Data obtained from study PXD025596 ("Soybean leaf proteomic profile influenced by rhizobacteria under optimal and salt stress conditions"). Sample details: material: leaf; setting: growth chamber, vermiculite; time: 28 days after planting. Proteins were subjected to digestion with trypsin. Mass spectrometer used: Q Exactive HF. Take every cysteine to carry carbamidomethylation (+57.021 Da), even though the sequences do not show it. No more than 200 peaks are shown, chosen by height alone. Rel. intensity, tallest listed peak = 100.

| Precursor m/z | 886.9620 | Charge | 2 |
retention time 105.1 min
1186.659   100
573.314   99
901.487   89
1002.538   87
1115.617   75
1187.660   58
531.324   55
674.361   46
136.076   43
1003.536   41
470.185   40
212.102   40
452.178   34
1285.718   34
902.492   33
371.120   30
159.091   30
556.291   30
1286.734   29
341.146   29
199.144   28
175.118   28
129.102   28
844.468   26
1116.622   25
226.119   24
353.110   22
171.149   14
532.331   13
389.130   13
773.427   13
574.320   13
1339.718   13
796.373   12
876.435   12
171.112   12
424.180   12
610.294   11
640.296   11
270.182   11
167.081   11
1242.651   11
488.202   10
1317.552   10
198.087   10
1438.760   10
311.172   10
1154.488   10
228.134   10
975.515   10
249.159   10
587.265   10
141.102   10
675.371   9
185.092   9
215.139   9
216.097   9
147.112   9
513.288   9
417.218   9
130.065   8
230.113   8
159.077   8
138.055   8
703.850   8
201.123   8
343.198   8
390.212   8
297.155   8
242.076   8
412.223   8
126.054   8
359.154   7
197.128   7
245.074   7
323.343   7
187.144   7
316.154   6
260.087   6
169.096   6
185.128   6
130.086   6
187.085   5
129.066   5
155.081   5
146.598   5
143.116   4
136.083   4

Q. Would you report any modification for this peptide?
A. No modification to report.

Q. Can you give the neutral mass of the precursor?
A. Evaluating 2 × (m/z − 1.00728) gives 1771.909 Da.

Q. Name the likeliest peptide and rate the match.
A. EDGSVVALTGAVTPPGFR
Posterior probability: 0.99

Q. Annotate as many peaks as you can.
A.
175.118 → y1
573.314 → y5
674.361 → y6
773.427 → y7
844.468 → y8
901.487 → y9
1002.538 → y10
1115.617 → y11
1186.659 → y12
1285.718 → y13
245.074 → b2
389.130 → b4
488.202 → b5
587.265 → b6
556.291 → y5-NH3
371.120 → b4-H2O
470.185 → b5-H2O
640.296 → b7-H2O
129.066 → internal GA
143.116 → internal VA-CO
155.081 → internal PG
159.077 → internal TG
171.112 → internal VA
171.149 → internal VV-CO
185.128 → internal AL
187.144 → internal LT-CO
197.128 → internal LT-H2O
199.144 → internal VV
201.123 → internal VT
212.102 → internal TGA-H2O
215.139 → internal LT
228.134 → internal GAV
230.113 → internal TGA
242.076 → internal DGS-H2O
260.087 → internal DGS
270.182 → internal VVA
343.198 → internal GSVV
359.154 → internal DGSV
574.320 → y5 isotope
675.371 → y6 isotope
902.492 → y9 isotope
1003.536 → y10 isotope
1116.622 → y11 isotope
1187.660 → y12 isotope

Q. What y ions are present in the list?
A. y1, y5, y6, y7, y8, y9, y10, y11, y12 and y13.

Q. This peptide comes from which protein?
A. Enoyl reductase (ER) domain-containing protein (LOC100810816, I1KXG0), residues 321 to 338.

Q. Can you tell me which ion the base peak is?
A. m/z 1186.659, ion y12, the last 12 residues (ALTGAVTPPGFR), charge 1+.